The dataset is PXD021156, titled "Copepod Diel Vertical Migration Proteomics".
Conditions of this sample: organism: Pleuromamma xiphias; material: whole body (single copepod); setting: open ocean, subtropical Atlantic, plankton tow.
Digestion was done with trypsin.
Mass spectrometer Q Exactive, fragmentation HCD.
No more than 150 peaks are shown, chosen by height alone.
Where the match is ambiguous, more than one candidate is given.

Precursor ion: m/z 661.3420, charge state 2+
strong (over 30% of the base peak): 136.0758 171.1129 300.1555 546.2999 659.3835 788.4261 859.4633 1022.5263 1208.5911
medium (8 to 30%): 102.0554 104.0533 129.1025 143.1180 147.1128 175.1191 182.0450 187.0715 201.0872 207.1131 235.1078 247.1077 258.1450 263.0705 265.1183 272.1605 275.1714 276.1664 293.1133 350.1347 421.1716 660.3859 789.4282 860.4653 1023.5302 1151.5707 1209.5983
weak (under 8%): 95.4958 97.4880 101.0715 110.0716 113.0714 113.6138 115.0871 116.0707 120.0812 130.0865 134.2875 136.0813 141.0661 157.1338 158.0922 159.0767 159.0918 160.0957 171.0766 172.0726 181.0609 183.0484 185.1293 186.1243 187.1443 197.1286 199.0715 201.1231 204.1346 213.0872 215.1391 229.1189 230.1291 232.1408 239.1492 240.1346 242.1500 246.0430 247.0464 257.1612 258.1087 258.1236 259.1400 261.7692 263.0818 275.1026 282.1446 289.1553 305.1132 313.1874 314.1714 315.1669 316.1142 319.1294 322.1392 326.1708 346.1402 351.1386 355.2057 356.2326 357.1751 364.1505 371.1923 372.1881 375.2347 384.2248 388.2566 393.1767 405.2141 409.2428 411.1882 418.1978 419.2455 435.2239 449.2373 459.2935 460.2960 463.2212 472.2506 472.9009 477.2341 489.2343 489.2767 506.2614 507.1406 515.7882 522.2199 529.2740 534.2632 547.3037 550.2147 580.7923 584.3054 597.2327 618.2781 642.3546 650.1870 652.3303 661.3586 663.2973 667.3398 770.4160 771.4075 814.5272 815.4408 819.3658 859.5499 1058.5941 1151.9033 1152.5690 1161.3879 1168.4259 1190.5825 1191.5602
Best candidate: IGEYAELGNVTR
Reliability: almost certain
Mods: none
Chemical formula: C57H92N16O20
Calculated monoisotopic mass: 1320.6674 Da
Precursor error: +1.6 ppm
Cleavages seen: 11 of 11
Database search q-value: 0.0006
Order not fixed by the main ion series: none
Annotation: 175.1191 y_1, 276.1664 y_2, 375.2347 y_3, 489.2767 y_4, 546.2999 y_5, 659.3835 y_6, 788.4261 y_7, 859.4633 y_8, 1022.5263 y_9, 1151.5707 y_10, 1208.5911 y_11, 171.1129 b_2, 300.1555 b_3, 463.2212 b_4, 663.2973 b_6, 158.0922 y_1-NH3, 259.1400 y_2-NH3, 472.2506 y_4-NH3, 529.2740 y_5-NH3, 642.3546 y_6-NH3, 770.4160 y_7-H2O, 1190.5825 y_11-H2O, 1191.5602 y_11-NH3, 282.1446 b_3-H2O, 143.1180 a_2, 272.1605 a_3, 435.2239 a_4, 652.3303 prec-H2O^2, 159.0767 internal-GE-CO, 172.0726 internal-GN, 187.0715 internal-GE, 201.0872 internal-AE, 201.1231 internal-VT, 207.1131 internal-YA-CO, 235.1078 internal-YA, 265.1183 internal-EY-CO, 275.1026 internal-EY-H2O, 293.1133 internal-EY, 314.1714 internal-AEL, 315.1669 internal-NVT, 346.1402 internal-EYA-H2O, 350.1347 internal-GEY, 364.1505 internal-EYA, 371.1923 internal-AELG, 372.1881 internal-GNVT, 384.2248 internal-LGNV, 421.1716 internal-GEYA, 477.2341 internal-YAEL, 102.0554 E immonium, 136.0758 Y immonium, 351.1386 internal-GEY 13C, 547.3037 y_5 13C, 660.3859 y_6 13C, 789.4282 y_7 13C, 860.4653 y_8 13C, 1023.5302 y_9 13C, 1152.5690 y_10 13C, 1209.5983 y_11 13C